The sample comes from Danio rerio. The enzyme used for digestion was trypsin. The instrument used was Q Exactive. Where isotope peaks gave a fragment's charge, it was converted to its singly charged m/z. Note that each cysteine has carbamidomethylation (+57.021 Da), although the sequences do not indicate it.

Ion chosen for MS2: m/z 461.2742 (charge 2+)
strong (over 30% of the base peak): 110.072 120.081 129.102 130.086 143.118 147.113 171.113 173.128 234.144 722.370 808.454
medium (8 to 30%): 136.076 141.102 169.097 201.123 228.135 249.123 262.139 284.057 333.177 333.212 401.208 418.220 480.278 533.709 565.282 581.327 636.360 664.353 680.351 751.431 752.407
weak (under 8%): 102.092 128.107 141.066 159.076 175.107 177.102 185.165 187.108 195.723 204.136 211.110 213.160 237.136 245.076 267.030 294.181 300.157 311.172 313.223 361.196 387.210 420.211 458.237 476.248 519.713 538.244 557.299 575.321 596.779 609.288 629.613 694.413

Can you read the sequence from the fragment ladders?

Precursor neutral mass is 920.534 Da (m/z 461.2742, charge state 2+).

y series, read from the C-terminus, starting from water plus a proton (19.018):
y1 147.113: +128.095 = K
y2 234.144: +87.031 = S
y3 333.212: +99.068 = V
y4 480.278: +147.066 = F
y5 581.327: +101.049 = T
y6 694.413: +113.086 = L/I
y7 751.431: +57.018 = G
y8 808.454: +57.023 = G
Delta mass, final y ion to intact peptide (MH+): 113.09 = L/I

In the b series, reading runs from the N-terminus and begins at a proton (1.007):
b2 171.113: +170.106 = a gap that fits A + V, or G + L/I (order open)
b3 228.135: +57.022 = G

We match the spectrum to LGGLTFVSK, calculated mass 920.533 Da. The masses do not tell L from I, so that choice is not read from the ladders.

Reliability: 0.99
Assignments: y8+ at 808.454 | F immonium at 120.081 | b2+ at 171.113 | y1+ at 147.113 | y1-NH3+ at 130.086 | y2+ at 234.144 | a2+ at 143.118 | y1-H2O+ at 129.102 | y7+ at 751.431 | y5+ at 581.327 | b3+ at 228.135 | y3+ at 333.212 | y4+ at 480.278 | int(VS-H2O) at 169.097 | int(TF) at 249.123 | y6+ at 694.413 | int(VS) at 187.108